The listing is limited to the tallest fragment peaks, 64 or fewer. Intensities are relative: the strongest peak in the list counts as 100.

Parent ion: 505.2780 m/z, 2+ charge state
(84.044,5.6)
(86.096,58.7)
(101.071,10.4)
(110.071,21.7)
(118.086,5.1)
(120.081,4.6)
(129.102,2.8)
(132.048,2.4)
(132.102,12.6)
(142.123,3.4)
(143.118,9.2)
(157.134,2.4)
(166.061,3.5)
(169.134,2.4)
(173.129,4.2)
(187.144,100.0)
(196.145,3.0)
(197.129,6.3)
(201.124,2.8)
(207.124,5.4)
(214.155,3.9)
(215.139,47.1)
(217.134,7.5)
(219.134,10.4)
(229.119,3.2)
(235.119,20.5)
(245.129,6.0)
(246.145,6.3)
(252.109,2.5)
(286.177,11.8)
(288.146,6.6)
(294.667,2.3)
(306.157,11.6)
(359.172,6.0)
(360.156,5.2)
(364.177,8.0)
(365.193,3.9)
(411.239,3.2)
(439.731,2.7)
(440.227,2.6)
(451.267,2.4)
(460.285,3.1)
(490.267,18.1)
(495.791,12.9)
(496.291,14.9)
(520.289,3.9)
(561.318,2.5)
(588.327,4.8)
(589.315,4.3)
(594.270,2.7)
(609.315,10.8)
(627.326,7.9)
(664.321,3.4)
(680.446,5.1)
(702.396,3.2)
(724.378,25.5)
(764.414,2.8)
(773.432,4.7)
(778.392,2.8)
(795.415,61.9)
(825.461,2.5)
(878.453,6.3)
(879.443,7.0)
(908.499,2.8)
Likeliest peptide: TLAPHPFNI
Assignment confidence: 0.99
Close rivals: none found
Modifications: none; Molecular formula: C48H72N12O12; Theoretical neutral mass: 1008.5393 Da; Precursor mass error: +2.2 ppm; Matched intensity: 71%; Bonds covered: 7 of 8; Source protein: Cytochrome P450 2U1 (CYP2U1, Q7Z449); Residues: 531-539; Taxon: Homo sapiens; Neutral mass: 1008.541 Da; Residues the ladder does not order: P6-F7
Ion assignments: 187.144 -> a2, 795.415 -> y7, 86.096 -> imm L/I, 215.139 -> b2, 724.378 -> y6, 110.071 -> imm H, 235.119 -> internal PH, 490.267 -> y4, 132.102 -> y1, 286.177 -> b3, 306.157 -> internal APH, 627.326 -> y5, 217.134 -> internal PF-CO, 878.453 -> b8, 246.145 -> y2, 197.129 -> b2-H2O, 359.172 -> internal PFN, 245.129 -> internal PF, 207.124 -> internal PH-CO, 120.081 -> imm F, 520.289 -> b5, 229.119 -> y2-NH3, 764.414 -> b7, 778.392 -> y7-NH3, 908.499 -> y8, 439.731 -> b8²⁺

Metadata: Organism: Homo sapiens. Conditions of this sample: run type: fraction series; strain: SK-N-MC expressing HLA-A*02:01; material: cells; health: Ewing sarcoma; treatment: interferon gamma; dose: 100 IU/mL; time: 24 h; extract: HLA class I peptides (bb7.2 immunoprecipitation); fraction: 3. Digestion: none; peptides measured without protease treatment. Mass spectrometer Orbitrap Fusion, fragmentation HCD.